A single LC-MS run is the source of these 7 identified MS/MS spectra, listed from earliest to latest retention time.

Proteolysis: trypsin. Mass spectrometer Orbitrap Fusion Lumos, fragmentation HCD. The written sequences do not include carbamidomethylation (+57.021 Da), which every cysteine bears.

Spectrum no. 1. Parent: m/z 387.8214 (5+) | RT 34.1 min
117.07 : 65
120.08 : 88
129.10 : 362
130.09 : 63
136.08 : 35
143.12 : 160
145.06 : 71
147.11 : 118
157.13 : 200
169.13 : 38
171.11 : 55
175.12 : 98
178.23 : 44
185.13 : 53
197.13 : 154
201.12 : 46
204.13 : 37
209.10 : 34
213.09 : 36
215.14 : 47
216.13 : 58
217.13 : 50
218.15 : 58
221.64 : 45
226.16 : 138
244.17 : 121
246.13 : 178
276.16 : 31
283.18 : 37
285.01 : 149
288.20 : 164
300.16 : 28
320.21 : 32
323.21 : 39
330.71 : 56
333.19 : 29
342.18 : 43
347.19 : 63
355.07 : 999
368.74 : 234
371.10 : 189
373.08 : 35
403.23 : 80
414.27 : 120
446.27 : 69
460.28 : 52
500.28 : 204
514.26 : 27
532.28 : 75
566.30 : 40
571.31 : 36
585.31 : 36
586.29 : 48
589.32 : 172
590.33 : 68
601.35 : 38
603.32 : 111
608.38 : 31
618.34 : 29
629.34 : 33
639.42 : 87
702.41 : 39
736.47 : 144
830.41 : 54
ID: SGPKPFSASKPDPPKPVAK
Reliability: 90%
Runners-up: none in contention
Modified residues: none
Fragment assignments:
117.07 : 65 a2
120.08 : 88 immonium F
129.10 : 362 y1-H2O
130.09 : 63 y1-NH3
136.08 : 35 ?
143.12 : 160 ?
145.06 : 71 b2
147.11 : 118 y1
157.13 : 200 ?
169.13 : 38 ?
171.11 : 55 ?
175.12 : 98 ?
178.23 : 44 ?
185.13 : 53 ?
197.13 : 154 ?
201.12 : 46 y2-NH3
204.13 : 37 ?
209.10 : 34 ?
213.09 : 36 ?
215.14 : 47 ?
216.13 : 58 ?
217.13 : 50 ?
218.15 : 58 y2
221.64 : 45 ?
226.16 : 138 ?
244.17 : 121 ?
246.13 : 178 ?
276.16 : 31 ?
283.18 : 37 ?
285.01 : 149 ?
288.20 : 164 ?
300.16 : 28 ?
320.21 : 32 y6²⁺
323.21 : 39 ?
330.71 : 56 ?
333.19 : 29 ?
342.18 : 43 b7-H2O²⁺
347.19 : 63 ?
355.07 : 999 ?
368.74 : 234 y7²⁺
371.10 : 189 ?
373.08 : 35 ?
403.23 : 80 ?
414.27 : 120 y4
446.27 : 69 ?
460.28 : 52 ?
500.28 : 204 ?
514.26 : 27 ?
532.28 : 75 ?
566.30 : 40 ?
571.31 : 36 ?
585.31 : 36 ?
586.29 : 48 ?
589.32 : 172 ?
590.33 : 68 ?
601.35 : 38 ?
603.32 : 111 ?
608.38 : 31 ?
618.34 : 29 ?
629.34 : 33 ?
639.42 : 87 y6
702.41 : 39 ?
736.47 : 144 y7
830.41 : 54 ?

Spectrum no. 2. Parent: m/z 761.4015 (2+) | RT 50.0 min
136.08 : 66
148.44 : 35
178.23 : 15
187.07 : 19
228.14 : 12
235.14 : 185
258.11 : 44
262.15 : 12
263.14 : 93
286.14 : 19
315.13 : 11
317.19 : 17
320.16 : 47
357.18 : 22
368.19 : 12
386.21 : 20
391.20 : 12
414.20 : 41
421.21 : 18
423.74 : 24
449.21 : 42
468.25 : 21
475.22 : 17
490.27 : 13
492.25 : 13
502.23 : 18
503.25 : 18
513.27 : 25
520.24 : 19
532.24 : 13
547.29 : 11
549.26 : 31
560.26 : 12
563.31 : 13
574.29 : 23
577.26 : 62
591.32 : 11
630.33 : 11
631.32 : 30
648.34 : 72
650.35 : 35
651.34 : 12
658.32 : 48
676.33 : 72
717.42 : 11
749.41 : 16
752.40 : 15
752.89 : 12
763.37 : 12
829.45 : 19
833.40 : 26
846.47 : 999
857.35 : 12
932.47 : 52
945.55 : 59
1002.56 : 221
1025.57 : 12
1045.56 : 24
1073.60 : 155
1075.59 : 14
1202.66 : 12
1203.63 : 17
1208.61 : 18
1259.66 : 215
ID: YVGEAGVPVSSTISR
Reliability: 99%
Runners-up: none in contention
Modified residues: none
Fragment assignments:
136.08 : 66 immonium Y
148.44 : 35 ?
178.23 : 15 ?
187.07 : 19 int GE
228.14 : 12 int AGV
235.14 : 185 a2
258.11 : 44 int GEA
262.15 : 12 y2
263.14 : 93 b2
286.14 : 19 int VGE
315.13 : 11 int GEAG
317.19 : 17 ?
320.16 : 47 b3
357.18 : 22 int VGEA
368.19 : 12 ?
386.21 : 20 ?
391.20 : 12 ?
414.20 : 41 ?
421.21 : 18 a4
423.74 : 24 y8²⁺
449.21 : 42 b4
468.25 : 21 ?
475.22 : 17 ?
490.27 : 13 ?
492.25 : 13 a5
502.23 : 18 b5-H2O
503.25 : 18 ?
513.27 : 25 ?
520.24 : 19 b5
532.24 : 13 ?
547.29 : 11 ?
549.26 : 31 a6
560.26 : 12 ?
563.31 : 13 y5
574.29 : 23 ?
577.26 : 62 b6
591.32 : 11 ?
630.33 : 11 y13²⁺
631.32 : 30 ?
648.34 : 72 a7
650.35 : 35 y6
651.34 : 12 ?
658.32 : 48 b7-H2O
676.33 : 72 b7
717.42 : 11 ?
749.41 : 16 y7
752.40 : 15 p-H2O²⁺
752.89 : 12 p-NH3²⁺
763.37 : 12 ?
829.45 : 19 y8-NH3
833.40 : 26 ?
846.47 : 999 y8
857.35 : 12 ?
932.47 : 52 ?
945.55 : 59 y9
1002.56 : 221 y10
1025.57 : 12 ?
1045.56 : 24 ?
1073.60 : 155 y11
1075.59 : 14 ?
1202.66 : 12 y12
1203.63 : 17 ?
1208.61 : 18 ?
1259.66 : 215 y13

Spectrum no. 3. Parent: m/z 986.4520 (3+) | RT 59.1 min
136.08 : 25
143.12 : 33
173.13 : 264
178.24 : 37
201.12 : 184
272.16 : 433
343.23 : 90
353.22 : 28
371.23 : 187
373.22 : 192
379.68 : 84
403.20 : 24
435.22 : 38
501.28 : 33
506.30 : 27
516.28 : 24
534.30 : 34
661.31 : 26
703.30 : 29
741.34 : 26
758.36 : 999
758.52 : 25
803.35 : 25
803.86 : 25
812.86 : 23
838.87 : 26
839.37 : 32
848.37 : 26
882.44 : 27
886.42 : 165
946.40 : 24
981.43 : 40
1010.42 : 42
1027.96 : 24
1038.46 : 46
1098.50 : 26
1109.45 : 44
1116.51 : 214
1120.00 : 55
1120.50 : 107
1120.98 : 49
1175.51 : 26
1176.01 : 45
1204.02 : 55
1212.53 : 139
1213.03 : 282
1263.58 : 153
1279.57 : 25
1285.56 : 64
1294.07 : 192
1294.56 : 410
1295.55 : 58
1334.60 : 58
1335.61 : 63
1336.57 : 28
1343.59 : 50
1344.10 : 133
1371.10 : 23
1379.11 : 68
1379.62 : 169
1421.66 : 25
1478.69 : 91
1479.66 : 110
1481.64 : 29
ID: SIAVYGQYGGHSCVGSAFETQPCQPTR
Reliability: 99%
Runners-up: none in contention
Modified residues: only the fixed ones
Fragment assignments:
136.08 : 25 immonium Y
143.12 : 33 ?
173.13 : 264 a2
178.24 : 37 ?
201.12 : 184 b2
272.16 : 433 b3
343.23 : 90 a4
353.22 : 28 b4-H2O
371.23 : 187 b4
373.22 : 192 y3
379.68 : 84 y6²⁺
403.20 : 24 ?
435.22 : 38 ?
501.28 : 33 y4
506.30 : 27 a5
516.28 : 24 b5-H2O
534.30 : 34 b5
661.31 : 26 y5
703.30 : 29 ?
741.34 : 26 y6-NH3
758.36 : 999 y6
758.52 : 25 ?
803.35 : 25 b16-H2O²⁺
803.86 : 25 b16-NH3²⁺
812.86 : 23 ?
838.87 : 26 b17-H2O²⁺
839.37 : 32 b17-NH3²⁺
848.37 : 26 ?
882.44 : 27 b8
886.42 : 165 y7
946.40 : 24 ?
981.43 : 40 y17²⁺
1010.42 : 42 ?
1027.96 : 24 b20-NH3²⁺
1038.46 : 46 y19²⁺
1098.50 : 26 y9-H2O
1109.45 : 44 ?
1116.51 : 214 y9
1120.00 : 55 y20²⁺
1120.50 : 107 y20²⁺+i
1120.98 : 49 ?
1175.51 : 26 y21-NH3²⁺
1176.01 : 45 y21-NH3²⁺+i
1204.02 : 55 y22-NH3²⁺
1212.53 : 139 y22²⁺
1213.03 : 282 y22²⁺+i
1263.58 : 153 y10
1279.57 : 25 ?
1285.56 : 64 y23-NH3²⁺
1294.07 : 192 y23²⁺
1294.56 : 410 y23²⁺+i
1295.55 : 58 ?
1334.60 : 58 y11
1335.61 : 63 y11+i
1336.57 : 28 ?
1343.59 : 50 y24²⁺
1344.10 : 133 y24²⁺+i
1371.10 : 23 ?
1379.11 : 68 y25²⁺
1379.62 : 169 y25²⁺+i
1421.66 : 25 y12
1478.69 : 91 y13
1479.66 : 110 b14
1481.64 : 29 ?

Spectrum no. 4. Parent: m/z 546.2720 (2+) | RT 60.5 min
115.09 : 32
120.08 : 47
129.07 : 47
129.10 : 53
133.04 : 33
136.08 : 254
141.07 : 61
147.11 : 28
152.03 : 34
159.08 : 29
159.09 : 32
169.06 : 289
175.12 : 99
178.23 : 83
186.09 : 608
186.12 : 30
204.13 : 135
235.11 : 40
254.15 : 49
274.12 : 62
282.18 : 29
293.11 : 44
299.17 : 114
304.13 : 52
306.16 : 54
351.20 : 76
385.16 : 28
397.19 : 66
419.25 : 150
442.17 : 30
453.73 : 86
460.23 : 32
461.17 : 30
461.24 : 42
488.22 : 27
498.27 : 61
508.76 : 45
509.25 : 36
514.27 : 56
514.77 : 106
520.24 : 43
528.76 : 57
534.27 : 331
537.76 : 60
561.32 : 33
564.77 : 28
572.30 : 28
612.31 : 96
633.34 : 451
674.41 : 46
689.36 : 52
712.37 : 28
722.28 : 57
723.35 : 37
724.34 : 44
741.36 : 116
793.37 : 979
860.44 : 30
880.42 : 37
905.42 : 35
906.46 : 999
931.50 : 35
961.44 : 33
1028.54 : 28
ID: GQLCVDLMR
Reliability: 99%
Runners-up: none in contention
Modified residues: only the fixed ones
Fragment assignments:
115.09 : 32 ?
120.08 : 47 ?
129.07 : 47 ?
129.10 : 53 ?
133.04 : 33 immonium C(cam)
136.08 : 254 ?
141.07 : 61 ?
147.11 : 28 ?
152.03 : 34 ?
159.08 : 29 ?
159.09 : 32 ?
169.06 : 289 b2-NH3
175.12 : 99 y1
178.23 : 83 ?
186.09 : 608 b2
186.12 : 30 ?
204.13 : 135 ?
235.11 : 40 ?
254.15 : 49 ?
274.12 : 62 int LC
282.18 : 29 ?
293.11 : 44 ?
299.17 : 114 b3
304.13 : 52 ?
306.16 : 54 y2
351.20 : 76 ?
385.16 : 28 ?
397.19 : 66 y6²⁺
419.25 : 150 y3
442.17 : 30 ?
453.73 : 86 y7²⁺
460.23 : 32 ?
461.17 : 30 ?
461.24 : 42 ?
488.22 : 27 int LCVD
498.27 : 61 ?
508.76 : 45 y8-H2O²⁺
509.25 : 36 y8-NH3²⁺
514.27 : 56 ?
514.77 : 106 ?
520.24 : 43 ?
528.76 : 57 ?
534.27 : 331 y4
537.76 : 60 p-NH3²⁺
561.32 : 33 ?
564.77 : 28 ?
572.30 : 28 ?
612.31 : 96 ?
633.34 : 451 y5
674.41 : 46 ?
689.36 : 52 ?
712.37 : 28 ?
722.28 : 57 ?
723.35 : 37 ?
724.34 : 44 ?
741.36 : 116 ?
793.37 : 979 y6
860.44 : 30 ?
880.42 : 37 ?
905.42 : 35 ?
906.46 : 999 y7
931.50 : 35 ?
961.44 : 33 ?
1028.54 : 28 ?
Probably mixed in: EGYENFFGK, charge 2, m/z 545.75; its peaks: 147.11 -> y1; 204.13 -> y2; 351.20 -> y3; 498.27 -> y4; 612.31 -> y5; 741.36 -> y6; 961.44 -> y8

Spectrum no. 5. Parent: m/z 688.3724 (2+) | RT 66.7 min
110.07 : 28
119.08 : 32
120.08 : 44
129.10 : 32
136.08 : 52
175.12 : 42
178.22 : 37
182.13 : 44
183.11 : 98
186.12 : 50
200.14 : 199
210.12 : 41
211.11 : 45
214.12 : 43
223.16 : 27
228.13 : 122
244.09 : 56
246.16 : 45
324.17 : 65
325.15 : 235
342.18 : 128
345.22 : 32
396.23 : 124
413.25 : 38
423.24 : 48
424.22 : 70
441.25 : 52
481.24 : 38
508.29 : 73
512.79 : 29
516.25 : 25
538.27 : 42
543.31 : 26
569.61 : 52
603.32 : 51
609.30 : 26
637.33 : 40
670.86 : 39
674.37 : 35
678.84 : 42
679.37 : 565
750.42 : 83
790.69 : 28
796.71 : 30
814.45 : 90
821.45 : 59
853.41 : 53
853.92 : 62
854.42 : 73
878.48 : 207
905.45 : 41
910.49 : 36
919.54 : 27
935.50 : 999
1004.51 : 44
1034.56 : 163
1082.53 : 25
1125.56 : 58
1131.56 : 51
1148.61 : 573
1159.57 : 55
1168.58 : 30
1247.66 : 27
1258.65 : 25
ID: QVNVGGALEYVAR
Reliability: 99%
Runners-up: none in contention
Modified residues: none
Fragment assignments:
110.07 : 28 ?
119.08 : 32 ?
120.08 : 44 ?
129.10 : 32 ?
136.08 : 52 immonium Y
175.12 : 42 y1
178.22 : 37 ?
182.13 : 44 ?
183.11 : 98 ?
186.12 : 50 int VN-CO
200.14 : 199 a2
210.12 : 41 b2-H2O
211.11 : 45 b2-NH3
214.12 : 43 int VN
223.16 : 27 ?
228.13 : 122 b2
244.09 : 56 ?
246.16 : 45 y2
324.17 : 65 b3-H2O
325.15 : 235 b3-NH3
342.18 : 128 b3
345.22 : 32 ?
396.23 : 124 ?
413.25 : 38 a4
423.24 : 48 b4-H2O
424.22 : 70 b4-NH3
441.25 : 52 b4
481.24 : 38 b5-NH3
508.29 : 73 y4
512.79 : 29 ?
516.25 : 25 ?
538.27 : 42 b6-NH3
543.31 : 26 ?
569.61 : 52 ?
603.32 : 51 ?
609.30 : 26 b7-NH3
637.33 : 40 y5
670.86 : 39 ?
674.37 : 35 ?
678.84 : 42 ?
679.37 : 565 p-H2O²⁺
750.42 : 83 y6
790.69 : 28 ?
796.71 : 30 ?
814.45 : 90 ?
821.45 : 59 y7
853.41 : 53 ?
853.92 : 62 ?
854.42 : 73 ?
878.48 : 207 y8
905.45 : 41 ?
910.49 : 36 ?
919.54 : 27 ?
935.50 : 999 y9
1004.51 : 44 ?
1034.56 : 163 y10
1082.53 : 25 ?
1125.56 : 58 ?
1131.56 : 51 ?
1148.61 : 573 y11
1159.57 : 55 ?
1168.58 : 30 ?
1247.66 : 27 ?
1258.65 : 25 ?

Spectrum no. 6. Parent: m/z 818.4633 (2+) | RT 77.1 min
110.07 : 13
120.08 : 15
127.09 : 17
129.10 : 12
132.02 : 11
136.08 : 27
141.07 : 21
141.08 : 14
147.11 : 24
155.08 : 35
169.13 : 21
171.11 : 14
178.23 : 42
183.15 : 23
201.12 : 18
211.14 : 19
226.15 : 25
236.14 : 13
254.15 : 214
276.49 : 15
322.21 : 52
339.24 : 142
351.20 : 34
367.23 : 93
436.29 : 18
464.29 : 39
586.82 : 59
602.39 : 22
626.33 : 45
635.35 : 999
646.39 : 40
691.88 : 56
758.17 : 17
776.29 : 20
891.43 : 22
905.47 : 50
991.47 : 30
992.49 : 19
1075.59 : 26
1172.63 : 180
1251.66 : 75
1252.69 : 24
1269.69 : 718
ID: GPVLPPGLSGDGSLLTR
Reliability: 90%
Runners-up: none in contention
Modified residues: none
Fragment assignments:
110.07 : 13 ?
120.08 : 15 ?
127.09 : 17 a2
129.10 : 12 ?
132.02 : 11 ?
136.08 : 27 ?
141.07 : 21 ?
141.08 : 14 ?
147.11 : 24 ?
155.08 : 35 b2
169.13 : 21 ?
171.11 : 14 int GL
178.23 : 42 ?
183.15 : 23 int LP-CO
201.12 : 18 int LS
211.14 : 19 int LP
226.15 : 25 a3
236.14 : 13 b3-H2O
254.15 : 214 b3
276.49 : 15 ?
322.21 : 52 ?
339.24 : 142 a4
351.20 : 34 ?
367.23 : 93 b4
436.29 : 18 a5
464.29 : 39 b5
586.82 : 59 y12²⁺
602.39 : 22 ?
626.33 : 45 y13-H2O²⁺
635.35 : 999 y13²⁺
646.39 : 40 y6
691.88 : 56 y14²⁺
758.17 : 17 ?
776.29 : 20 ?
891.43 : 22 ?
905.47 : 50 y9
991.47 : 30 ?
992.49 : 19 ?
1075.59 : 26 y11
1172.63 : 180 y12
1251.66 : 75 y13-H2O
1252.69 : 24 ?
1269.69 : 718 y13

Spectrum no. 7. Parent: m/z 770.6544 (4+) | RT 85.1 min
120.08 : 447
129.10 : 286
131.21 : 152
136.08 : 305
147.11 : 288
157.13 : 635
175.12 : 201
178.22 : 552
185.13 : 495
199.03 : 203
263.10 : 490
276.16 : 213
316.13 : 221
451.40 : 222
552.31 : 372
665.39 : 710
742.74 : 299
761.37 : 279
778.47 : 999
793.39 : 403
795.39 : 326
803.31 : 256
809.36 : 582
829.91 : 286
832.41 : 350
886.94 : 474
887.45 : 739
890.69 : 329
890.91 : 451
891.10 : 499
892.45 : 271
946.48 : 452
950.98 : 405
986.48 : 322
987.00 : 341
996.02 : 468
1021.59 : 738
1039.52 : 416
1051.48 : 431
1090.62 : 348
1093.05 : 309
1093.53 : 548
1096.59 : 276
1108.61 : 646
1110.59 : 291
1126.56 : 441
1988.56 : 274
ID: ALLFTHDQFQDKNVDQASGSVLLYLEK
Reliability: 90%
Runners-up: none in contention
Modified residues: none
Fragment assignments:
120.08 : 447 immonium F
129.10 : 286 y1-H2O
131.21 : 152 ?
136.08 : 305 immonium Y
147.11 : 288 y1
157.13 : 635 a2
175.12 : 201 ?
178.22 : 552 ?
185.13 : 495 b2
199.03 : 203 ?
263.10 : 490 ?
276.16 : 213 y2
316.13 : 221 ?
451.40 : 222 ?
552.31 : 372 y4
665.39 : 710 y5
742.74 : 299 ?
761.37 : 279 ?
778.47 : 999 y6
793.39 : 403 ?
795.39 : 326 ?
803.31 : 256 ?
809.36 : 582 ?
829.91 : 286 ?
832.41 : 350 ?
886.94 : 474 b15²⁺
887.45 : 739 b15²⁺+i
890.69 : 329 ?
890.91 : 451 ?
891.10 : 499 ?
892.45 : 271 ?
946.48 : 452 ?
950.98 : 405 b16²⁺
986.48 : 322 b17²⁺
987.00 : 341 ?
996.02 : 468 ?
1021.59 : 738 y9
1039.52 : 416 ?
1051.48 : 431 ?
1090.62 : 348 y10-H2O
1093.05 : 309 ?
1093.53 : 548 b20-NH3²⁺
1096.59 : 276 ?
1108.61 : 646 y10
1110.59 : 291 ?
1126.56 : 441 ?
1988.56 : 274 ?